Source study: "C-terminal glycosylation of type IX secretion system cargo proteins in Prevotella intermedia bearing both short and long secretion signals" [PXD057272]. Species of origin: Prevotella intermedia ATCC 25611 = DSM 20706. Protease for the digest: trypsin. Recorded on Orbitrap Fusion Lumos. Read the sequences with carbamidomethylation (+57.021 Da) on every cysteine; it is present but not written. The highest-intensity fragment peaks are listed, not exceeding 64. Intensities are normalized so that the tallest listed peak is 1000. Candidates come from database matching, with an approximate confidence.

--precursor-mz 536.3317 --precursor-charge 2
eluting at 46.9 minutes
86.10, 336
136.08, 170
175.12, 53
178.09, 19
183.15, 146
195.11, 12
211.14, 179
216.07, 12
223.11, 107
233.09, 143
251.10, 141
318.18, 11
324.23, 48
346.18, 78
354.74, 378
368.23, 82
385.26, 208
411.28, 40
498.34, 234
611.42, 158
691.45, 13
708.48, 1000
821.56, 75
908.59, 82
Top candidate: YSLPIIPLR [0.99]
Modifications: none; Share of listed intensity explained: 99%; Backbone bonds with an ion: 7 of 8; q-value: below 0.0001; Observed mass: 1070.649 Da; Order not fixed by the main ion series: P7-L8
Ion assignments: Imm-L/I (86.10), Imm-Y (136.08), y1 (175.12), internal-LP-CO (183.15), internal-LP (211.14), a2 (223.11), b2-H2O (233.09), b2 (251.10), internal-LPI (324.23), b3-H2O (346.18), y6++ (354.74), y3-NH3 (368.23), y3 (385.26), y7++ (411.28), y4 (498.34), y5 (611.42), y6-NH3 (691.45), y6 (708.48), y7 (821.56), y8 (908.59)